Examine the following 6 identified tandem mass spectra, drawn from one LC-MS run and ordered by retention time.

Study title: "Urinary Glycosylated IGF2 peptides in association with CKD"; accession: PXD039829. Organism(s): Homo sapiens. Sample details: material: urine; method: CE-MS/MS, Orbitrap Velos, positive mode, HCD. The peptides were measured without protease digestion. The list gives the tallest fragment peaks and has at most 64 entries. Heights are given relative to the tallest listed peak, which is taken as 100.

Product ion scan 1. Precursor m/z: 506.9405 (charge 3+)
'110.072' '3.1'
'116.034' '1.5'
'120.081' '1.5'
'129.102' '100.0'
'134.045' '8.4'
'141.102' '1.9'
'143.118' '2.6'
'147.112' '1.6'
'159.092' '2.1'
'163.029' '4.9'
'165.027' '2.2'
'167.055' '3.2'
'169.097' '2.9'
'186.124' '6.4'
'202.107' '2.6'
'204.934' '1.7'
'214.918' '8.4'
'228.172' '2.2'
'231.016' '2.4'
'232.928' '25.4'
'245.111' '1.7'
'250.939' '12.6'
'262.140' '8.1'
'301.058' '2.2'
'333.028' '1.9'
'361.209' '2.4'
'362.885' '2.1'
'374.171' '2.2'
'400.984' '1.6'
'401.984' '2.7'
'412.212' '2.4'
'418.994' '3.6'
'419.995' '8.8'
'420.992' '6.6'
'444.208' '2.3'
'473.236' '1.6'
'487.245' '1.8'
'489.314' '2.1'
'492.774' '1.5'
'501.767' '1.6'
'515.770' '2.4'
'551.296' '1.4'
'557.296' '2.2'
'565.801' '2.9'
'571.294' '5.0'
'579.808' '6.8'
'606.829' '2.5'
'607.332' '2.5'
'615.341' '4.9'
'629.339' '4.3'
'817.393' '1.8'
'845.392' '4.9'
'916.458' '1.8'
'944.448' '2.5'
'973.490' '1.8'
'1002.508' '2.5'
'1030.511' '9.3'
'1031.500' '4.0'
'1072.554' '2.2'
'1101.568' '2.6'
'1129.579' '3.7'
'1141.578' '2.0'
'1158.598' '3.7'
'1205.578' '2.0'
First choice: KGKWERPFEVKD
Chance of being right: 99%
Peak assignments:
'110.072' '3.1' "?"
'116.034' '1.5' "y1-H2O"
'120.081' '1.5' "imm(F)"
'129.102' '100.0' "?"
'134.045' '8.4' "y1"
'141.102' '1.9' "?"
'143.118' '2.6' "?"
'147.112' '1.6' "?"
'159.092' '2.1' "imm(W)"
'163.029' '4.9' "?"
'165.027' '2.2' "?"
'167.055' '3.2' "?"
'169.097' '2.9' "b2-NH3"
'186.124' '6.4' "b2"
'202.107' '2.6' "?"
'204.934' '1.7' "?"
'214.918' '8.4' "?"
'228.172' '2.2' "?"
'231.016' '2.4' "?"
'232.928' '25.4' "?"
'245.111' '1.7' "y2-NH3"
'250.939' '12.6' "?"
'262.140' '8.1' "y2"
'301.058' '2.2' "?"
'333.028' '1.9' "?"
'361.209' '2.4' "y3"
'362.885' '2.1' "?"
'374.171' '2.2' "?"
'400.984' '1.6' "?"
'401.984' '2.7' "?"
'412.212' '2.4' "?"
'418.994' '3.6' "?"
'419.995' '8.8' "?"
'420.992' '6.6' "?"
'444.208' '2.3' "?"
'473.236' '1.6' "?"
'487.245' '1.8' "?"
'489.314' '2.1' "?"
'492.774' '1.5' "?"
'501.767' '1.6' "?"
'515.770' '2.4' "?"
'551.296' '1.4' "?"
'557.296' '2.2' "?"
'565.801' '2.9' "?"
'571.294' '5.0' "b9-NH3^2+"
'579.808' '6.8' "b9^2+"
'606.829' '2.5' "?"
'607.332' '2.5' "?"
'615.341' '4.9' "?"
'629.339' '4.3' "b5"
'817.393' '1.8' "?"
'845.392' '4.9' "?"
'916.458' '1.8' "?"
'944.448' '2.5' "?"
'973.490' '1.8' "?"
'1002.508' '2.5' "y8-NH3"
'1030.511' '9.3' "?"
'1031.500' '4.0' "?"
'1072.554' '2.2' "?"
'1101.568' '2.6' "?"
'1129.579' '3.7' "?"
'1141.578' '2.0' "b9-NH3"
'1158.598' '3.7' "b9"
'1205.578' '2.0' "y9"

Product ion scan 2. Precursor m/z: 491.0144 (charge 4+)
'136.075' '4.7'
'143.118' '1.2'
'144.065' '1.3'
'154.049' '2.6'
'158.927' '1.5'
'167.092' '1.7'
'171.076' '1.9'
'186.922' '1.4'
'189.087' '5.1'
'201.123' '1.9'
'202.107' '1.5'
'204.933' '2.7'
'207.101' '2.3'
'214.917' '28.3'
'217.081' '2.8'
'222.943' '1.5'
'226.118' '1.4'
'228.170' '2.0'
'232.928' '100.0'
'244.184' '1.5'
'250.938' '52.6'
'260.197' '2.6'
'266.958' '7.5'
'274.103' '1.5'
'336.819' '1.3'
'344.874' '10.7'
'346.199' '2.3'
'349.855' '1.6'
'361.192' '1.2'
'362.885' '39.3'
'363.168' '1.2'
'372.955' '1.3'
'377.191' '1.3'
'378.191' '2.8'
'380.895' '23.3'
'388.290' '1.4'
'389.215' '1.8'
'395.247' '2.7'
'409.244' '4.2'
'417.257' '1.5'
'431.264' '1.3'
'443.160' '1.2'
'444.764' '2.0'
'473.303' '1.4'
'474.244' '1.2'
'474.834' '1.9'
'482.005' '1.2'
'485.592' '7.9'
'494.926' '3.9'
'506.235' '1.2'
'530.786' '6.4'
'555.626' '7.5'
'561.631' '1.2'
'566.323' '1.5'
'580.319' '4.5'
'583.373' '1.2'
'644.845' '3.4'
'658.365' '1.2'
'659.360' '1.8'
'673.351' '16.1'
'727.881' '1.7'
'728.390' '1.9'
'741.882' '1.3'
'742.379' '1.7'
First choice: RQKLGPHAGDVEGHLSFL
Chance of being right: 90%
Peak assignments:
'136.075' '4.7' "?"
'143.118' '1.2' "?"
'144.065' '1.3' "?"
'154.049' '2.6' "?"
'158.927' '1.5' "?"
'167.092' '1.7' "?"
'171.076' '1.9' "?"
'186.922' '1.4' "?"
'189.087' '5.1' "?"
'201.123' '1.9' "?"
'202.107' '1.5' "?"
'204.933' '2.7' "?"
'207.101' '2.3' "?"
'214.917' '28.3' "?"
'217.081' '2.8' "?"
'222.943' '1.5' "?"
'226.118' '1.4' "?"
'228.170' '2.0' "?"
'232.928' '100.0' "?"
'244.184' '1.5' "?"
'250.938' '52.6' "?"
'260.197' '2.6' "?"
'266.958' '7.5' "?"
'274.103' '1.5' "?"
'336.819' '1.3' "?"
'344.874' '10.7' "?"
'346.199' '2.3' "?"
'349.855' '1.6' "?"
'361.192' '1.2' "?"
'362.885' '39.3' "?"
'363.168' '1.2' "?"
'372.955' '1.3' "?"
'377.191' '1.3' "?"
'378.191' '2.8' "?"
'380.895' '23.3' "?"
'388.290' '1.4' "?"
'389.215' '1.8' "?"
'395.247' '2.7' "b3-H2O"
'409.244' '4.2' "b7^2+"
'417.257' '1.5' "?"
'431.264' '1.3' "?"
'443.160' '1.2' "?"
'444.764' '2.0' "b8^2+"
'473.303' '1.4' "?"
'474.244' '1.2' "?"
'474.834' '1.9' "?"
'482.005' '1.2' "?"
'485.592' '7.9' "?"
'494.926' '3.9' "b14^3+"
'506.235' '1.2' "?"
'530.786' '6.4' "b10^2+"
'555.626' '7.5' "?"
'561.631' '1.2' "b16^3+"
'566.323' '1.5' "?"
'580.319' '4.5' "b11^2+"
'583.373' '1.2' "b5"
'644.845' '3.4' "b12^2+"
'658.365' '1.2' "?"
'659.360' '1.8' "?"
'673.351' '16.1' "b13^2+"
'727.881' '1.7' "?"
'728.390' '1.9' "?"
'741.882' '1.3' "b14^2+"
'742.379' '1.7' "b14^2+ isotope"

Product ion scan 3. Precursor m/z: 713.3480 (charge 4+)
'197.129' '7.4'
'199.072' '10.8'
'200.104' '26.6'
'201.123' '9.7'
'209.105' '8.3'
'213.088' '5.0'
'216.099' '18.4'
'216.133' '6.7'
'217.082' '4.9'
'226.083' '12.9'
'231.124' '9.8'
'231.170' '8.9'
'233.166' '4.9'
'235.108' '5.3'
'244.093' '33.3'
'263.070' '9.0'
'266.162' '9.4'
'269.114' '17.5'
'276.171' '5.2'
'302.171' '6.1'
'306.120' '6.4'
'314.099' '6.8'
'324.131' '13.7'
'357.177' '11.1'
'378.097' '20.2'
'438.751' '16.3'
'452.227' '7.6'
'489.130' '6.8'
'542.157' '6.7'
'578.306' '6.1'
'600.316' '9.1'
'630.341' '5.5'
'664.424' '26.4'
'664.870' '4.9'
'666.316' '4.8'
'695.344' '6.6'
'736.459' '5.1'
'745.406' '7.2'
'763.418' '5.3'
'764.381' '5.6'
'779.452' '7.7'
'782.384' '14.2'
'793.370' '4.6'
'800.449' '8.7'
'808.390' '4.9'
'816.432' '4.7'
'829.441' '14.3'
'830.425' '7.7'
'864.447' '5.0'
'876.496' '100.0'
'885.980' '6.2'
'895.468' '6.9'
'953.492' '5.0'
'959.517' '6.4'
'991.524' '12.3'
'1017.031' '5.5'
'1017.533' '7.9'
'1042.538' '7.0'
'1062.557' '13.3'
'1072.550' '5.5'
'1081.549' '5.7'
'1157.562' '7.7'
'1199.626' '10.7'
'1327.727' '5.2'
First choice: AQM[Oxidation]DDLQDFLSKDKHADPDFTRKL
Chance of being right: 99%
Peak assignments:
'197.129' '7.4' "?"
'199.072' '10.8' "?"
'200.104' '26.6' "b2"
'201.123' '9.7' "?"
'209.105' '8.3' "?"
'213.088' '5.0' "?"
'216.099' '18.4' "?"
'216.133' '6.7' "?"
'217.082' '4.9' "?"
'226.083' '12.9' "?"
'231.124' '9.8' "?"
'231.170' '8.9' "?"
'233.166' '4.9' "?"
'235.108' '5.3' "?"
'244.093' '33.3' "?"
'263.070' '9.0' "?"
'266.162' '9.4' "?"
'269.114' '17.5' "?"
'276.171' '5.2' "?"
'302.171' '6.1' "?"
'306.120' '6.4' "?"
'314.099' '6.8' "?"
'324.131' '13.7' "HAD internal"
'357.177' '11.1' "DLQ internal"
'378.097' '20.2' "M[Oxidation]DD internal"
'438.751' '16.3' "y7^2+"
'452.227' '7.6' "DKHA internal"
'489.130' '6.8' "?"
'542.157' '6.7' "?"
'578.306' '6.1' "?"
'600.316' '9.1' "y10^2+"
'630.341' '5.5' "?"
'664.424' '26.4' "y5"
'664.870' '4.9' "?"
'666.316' '4.8' "?"
'695.344' '6.6' "?"
'736.459' '5.1' "?"
'745.406' '7.2' "PDFTRK internal"
'763.418' '5.3' "?"
'764.381' '5.6' "?"
'779.452' '7.7' "y6"
'782.384' '14.2' "?"
'793.370' '4.6' "?"
'800.449' '8.7' "?"
'808.390' '4.9' "?"
'816.432' '4.7' "?"
'829.441' '14.3' "y14^2+"
'830.425' '7.7' "?"
'864.447' '5.0' "?"
'876.496' '100.0' "y7"
'885.980' '6.2' "y15^2+"
'895.468' '6.9' "?"
'953.492' '5.0' "?"
'959.517' '6.4' "y16^2+"
'991.524' '12.3' "y8"
'1017.031' '5.5' "y17^2+"
'1017.533' '7.9' "y17^2+ isotope"
'1042.538' '7.0' "?"
'1062.557' '13.3' "y9"
'1072.550' '5.5' "y18-NH3^2+"
'1081.549' '5.7' "?"
'1157.562' '7.7' "?"
'1199.626' '10.7' "y10"
'1327.727' '5.2' "y11"

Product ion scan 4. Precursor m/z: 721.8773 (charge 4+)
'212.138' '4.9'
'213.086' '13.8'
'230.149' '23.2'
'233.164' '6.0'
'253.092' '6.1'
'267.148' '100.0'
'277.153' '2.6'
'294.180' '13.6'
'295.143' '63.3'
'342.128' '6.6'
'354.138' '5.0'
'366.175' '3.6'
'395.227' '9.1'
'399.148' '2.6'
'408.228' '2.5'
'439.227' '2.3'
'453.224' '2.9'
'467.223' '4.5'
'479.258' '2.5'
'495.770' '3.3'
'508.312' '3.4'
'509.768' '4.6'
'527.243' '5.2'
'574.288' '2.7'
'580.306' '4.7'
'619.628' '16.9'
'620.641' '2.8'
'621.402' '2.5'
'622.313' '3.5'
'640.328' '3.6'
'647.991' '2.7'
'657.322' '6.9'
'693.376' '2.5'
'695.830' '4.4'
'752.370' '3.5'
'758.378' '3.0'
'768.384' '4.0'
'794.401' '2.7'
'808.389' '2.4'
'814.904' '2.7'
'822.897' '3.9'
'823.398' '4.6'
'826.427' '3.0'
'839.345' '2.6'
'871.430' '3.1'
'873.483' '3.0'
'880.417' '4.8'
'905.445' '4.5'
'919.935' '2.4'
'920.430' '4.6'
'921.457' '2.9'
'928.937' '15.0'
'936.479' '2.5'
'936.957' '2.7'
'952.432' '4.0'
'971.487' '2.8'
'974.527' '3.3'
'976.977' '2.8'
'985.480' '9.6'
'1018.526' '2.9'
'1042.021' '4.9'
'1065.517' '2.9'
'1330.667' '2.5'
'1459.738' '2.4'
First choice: FFLPDEGKLQHLENELTHDIITKF
Chance of being right: 90%
Peak assignments:
'212.138' '4.9' "TK-H2O internal"
'213.086' '13.8' "PD internal"
'230.149' '23.2' "TK internal"
'233.164' '6.0' "?"
'253.092' '6.1' "HD internal"
'267.148' '100.0' "a2"
'277.153' '2.6' "y2-NH3"
'294.180' '13.6' "y2"
'295.143' '63.3' "b2"
'342.128' '6.6' "PDE internal"
'354.138' '5.0' "THD internal"
'366.175' '3.6' "HDI internal"
'395.227' '9.1' "y3"
'399.148' '2.6' "PDEG internal"
'408.228' '2.5' "b3"
'439.227' '2.3' "?"
'453.224' '2.9' "?"
'467.223' '4.5' "LTHD internal"
'479.258' '2.5' "y8-NH3^2+"
'495.770' '3.3' "?"
'508.312' '3.4' "y4"
'509.768' '4.6' "?"
'527.243' '5.2' "PDEGK internal"
'574.288' '2.7' "?"
'580.306' '4.7' "?"
'619.628' '16.9' "?"
'620.641' '2.8' "?"
'621.402' '2.5' "y5"
'622.313' '3.5' "?"
'640.328' '3.6' "PDEGKL internal"
'647.991' '2.7' "?"
'657.322' '6.9' "?"
'693.376' '2.5' "?"
'695.830' '4.4' "?"
'752.370' '3.5' "?"
'758.378' '3.0' "?"
'768.384' '4.0' "?"
'794.401' '2.7' "?"
'808.389' '2.4' "?"
'814.904' '2.7' "?"
'822.897' '3.9' "?"
'823.398' '4.6' "?"
'826.427' '3.0' "y21^3+"
'839.345' '2.6' "?"
'871.430' '3.1' "?"
'873.483' '3.0' "y7"
'880.417' '4.8' "?"
'905.445' '4.5' "?"
'919.935' '2.4' "?"
'920.430' '4.6' "?"
'921.457' '2.9' "?"
'928.937' '15.0' "?"
'936.479' '2.5' "?"
'936.957' '2.7' "?"
'952.432' '4.0' "?"
'971.487' '2.8' "?"
'974.527' '3.3' "y8"
'976.977' '2.8' "?"
'985.480' '9.6' "?"
'1018.526' '2.9' "?"
'1042.021' '4.9' "?"
'1065.517' '2.9' "?"
'1330.667' '2.5' "?"
'1459.738' '2.4' "y12"

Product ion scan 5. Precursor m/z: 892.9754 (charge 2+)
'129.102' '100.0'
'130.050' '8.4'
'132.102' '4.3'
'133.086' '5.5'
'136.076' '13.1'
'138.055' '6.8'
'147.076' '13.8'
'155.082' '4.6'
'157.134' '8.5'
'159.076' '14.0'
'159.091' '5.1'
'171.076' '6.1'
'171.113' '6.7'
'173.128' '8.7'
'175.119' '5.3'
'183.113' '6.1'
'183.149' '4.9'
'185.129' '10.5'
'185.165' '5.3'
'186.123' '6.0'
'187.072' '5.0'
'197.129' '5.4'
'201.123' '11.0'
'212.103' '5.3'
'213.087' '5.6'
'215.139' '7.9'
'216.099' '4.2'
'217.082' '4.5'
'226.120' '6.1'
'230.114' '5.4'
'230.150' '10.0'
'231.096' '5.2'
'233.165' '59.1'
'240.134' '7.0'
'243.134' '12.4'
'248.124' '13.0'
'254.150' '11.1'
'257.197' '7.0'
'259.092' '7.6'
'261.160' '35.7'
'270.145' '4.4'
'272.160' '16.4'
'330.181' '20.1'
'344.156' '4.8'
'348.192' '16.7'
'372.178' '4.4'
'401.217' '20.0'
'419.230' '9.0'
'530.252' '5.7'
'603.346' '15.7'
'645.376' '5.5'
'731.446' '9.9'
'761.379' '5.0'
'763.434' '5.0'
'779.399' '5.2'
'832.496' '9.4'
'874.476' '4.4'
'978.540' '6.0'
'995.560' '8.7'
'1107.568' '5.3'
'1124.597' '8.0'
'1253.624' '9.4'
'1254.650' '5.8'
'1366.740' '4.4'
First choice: FLSALEEYTKKLNTQ
Chance of being right: 99%
Peak assignments:
'129.102' '100.0' "?"
'130.050' '8.4' "y1-NH3"
'132.102' '4.3' "?"
'133.086' '5.5' "?"
'136.076' '13.1' "imm(Y)"
'138.055' '6.8' "?"
'147.076' '13.8' "y1"
'155.082' '4.6' "?"
'157.134' '8.5' "AL-CO internal"
'159.076' '14.0' "SA internal"
'159.091' '5.1' "?"
'171.076' '6.1' "?"
'171.113' '6.7' "?"
'173.128' '8.7' "LS-CO internal"
'175.119' '5.3' "?"
'183.113' '6.1' "LS-H2O internal"
'183.149' '4.9' "?"
'185.129' '10.5' "AL internal"
'185.165' '5.3' "?"
'186.123' '6.0' "?"
'187.072' '5.0' "?"
'197.129' '5.4' "?"
'201.123' '11.0' "LS internal"
'212.103' '5.3' "?"
'213.087' '5.6' "?"
'215.139' '7.9' "LE-CO internal"
'216.099' '4.2' "NT internal"
'217.082' '4.5' "?"
'226.120' '6.1' "?"
'230.114' '5.4' "y2-H2O"
'230.150' '10.0' "TK internal"
'231.096' '5.2' "y2-NH3"
'233.165' '59.1' "a2"
'240.134' '7.0' "?"
'243.134' '12.4' "LE internal"
'248.124' '13.0' "y2"
'254.150' '11.1' "LSA-H2O internal"
'257.197' '7.0' "KK internal"
'259.092' '7.6' "EE internal"
'261.160' '35.7' "b2"
'270.145' '4.4' "?"
'272.160' '16.4' "LSA internal"
'330.181' '20.1' "b3-H2O"
'344.156' '4.8' "y3-H2O"
'348.192' '16.7' "b3"
'372.178' '4.4' "LEE internal"
'401.217' '20.0' "b4-H2O"
'419.230' '9.0' "b4"
'530.252' '5.7' "?"
'603.346' '15.7' "y5"
'645.376' '5.5' "?"
'731.446' '9.9' "y6"
'761.379' '5.0' "?"
'763.434' '5.0' "?"
'779.399' '5.2' "?"
'832.496' '9.4' "y7"
'874.476' '4.4' "?"
'978.540' '6.0' "?"
'995.560' '8.7' "y8"
'1107.568' '5.3' "y9-NH3"
'1124.597' '8.0' "y9"
'1253.624' '9.4' "?"
'1254.650' '5.8' "?"
'1366.740' '4.4' "?"

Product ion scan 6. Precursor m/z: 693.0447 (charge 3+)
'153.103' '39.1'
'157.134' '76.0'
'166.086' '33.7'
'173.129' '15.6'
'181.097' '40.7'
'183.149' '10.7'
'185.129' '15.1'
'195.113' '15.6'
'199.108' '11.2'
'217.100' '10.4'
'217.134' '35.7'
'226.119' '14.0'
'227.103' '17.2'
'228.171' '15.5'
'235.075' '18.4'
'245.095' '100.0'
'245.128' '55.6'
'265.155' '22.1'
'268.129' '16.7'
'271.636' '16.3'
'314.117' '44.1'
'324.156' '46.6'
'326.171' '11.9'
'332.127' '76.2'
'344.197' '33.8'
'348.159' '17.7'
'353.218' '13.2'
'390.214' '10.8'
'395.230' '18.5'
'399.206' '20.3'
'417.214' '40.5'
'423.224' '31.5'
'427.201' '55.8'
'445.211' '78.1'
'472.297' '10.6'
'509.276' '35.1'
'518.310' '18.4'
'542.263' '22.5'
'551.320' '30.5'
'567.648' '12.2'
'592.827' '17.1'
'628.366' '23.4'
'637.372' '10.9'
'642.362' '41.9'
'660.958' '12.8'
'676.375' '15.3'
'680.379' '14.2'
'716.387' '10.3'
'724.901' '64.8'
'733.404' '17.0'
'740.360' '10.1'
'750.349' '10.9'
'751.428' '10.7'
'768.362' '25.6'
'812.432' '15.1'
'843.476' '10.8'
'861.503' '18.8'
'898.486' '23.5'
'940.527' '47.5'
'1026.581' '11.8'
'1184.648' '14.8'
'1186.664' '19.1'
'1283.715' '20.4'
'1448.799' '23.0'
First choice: AIPM[Oxidation]SIPPEVKFNKPFVF
Chance of being right: 99%
Peak assignments:
'153.103' '39.1' "?"
'157.134' '76.0' "a2"
'166.086' '33.7' "y1"
'173.129' '15.6' "?"
'181.097' '40.7' "?"
'183.149' '10.7' "?"
'185.129' '15.1' "b2"
'195.113' '15.6' "?"
'199.108' '11.2' "?"
'217.100' '10.4' "?"
'217.134' '35.7' "?"
'226.119' '14.0' "?"
'227.103' '17.2' "?"
'228.171' '15.5' "?"
'235.075' '18.4' "?"
'245.095' '100.0' "?"
'245.128' '55.6' "?"
'265.155' '22.1' "y2"
'268.129' '16.7' "?"
'271.636' '16.3' "?"
'314.117' '44.1' "PM[Oxidation]S-H2O internal"
'324.156' '46.6' "PPE internal"
'326.171' '11.9' "PEV internal"
'332.127' '76.2' "PM[Oxidation]S internal"
'344.197' '33.8' "PFV internal"
'348.159' '17.7' "M[Oxidation]SI internal"
'353.218' '13.2' "?"
'390.214' '10.8' "KFN internal"
'395.230' '18.5' "SIPP internal"
'399.206' '20.3' "?"
'417.214' '40.5' "?"
'423.224' '31.5' "PPEV internal"
'427.201' '55.8' "?"
'445.211' '78.1' "IPM[Oxidation]S internal"
'472.297' '10.6' "?"
'509.276' '35.1' "y4"
'518.310' '18.4' "KFNK internal"
'542.263' '22.5' "PM[Oxidation]SIP internal"
'551.320' '30.5' "PPEVK internal"
'567.648' '12.2' "?"
'592.827' '17.1' "?"
'628.366' '23.4' "?"
'637.372' '10.9' "y5"
'642.362' '41.9' "?"
'660.958' '12.8' "?"
'676.375' '15.3' "y11^2+"
'680.379' '14.2' "?"
'716.387' '10.3' "y12-NH3^2+"
'724.901' '64.8' "y12^2+"
'733.404' '17.0' "?"
'740.360' '10.1' "?"
'750.349' '10.9' "?"
'751.428' '10.7' "?"
'768.362' '25.6' "?"
'812.432' '15.1' "?"
'843.476' '10.8' "?"
'861.503' '18.8' "?"
'898.486' '23.5' "y7"
'940.527' '47.5' "?"
'1026.581' '11.8' "y8"
'1184.648' '14.8' "?"
'1186.664' '19.1' "?"
'1283.715' '20.4' "?"
'1448.799' '23.0' "y12"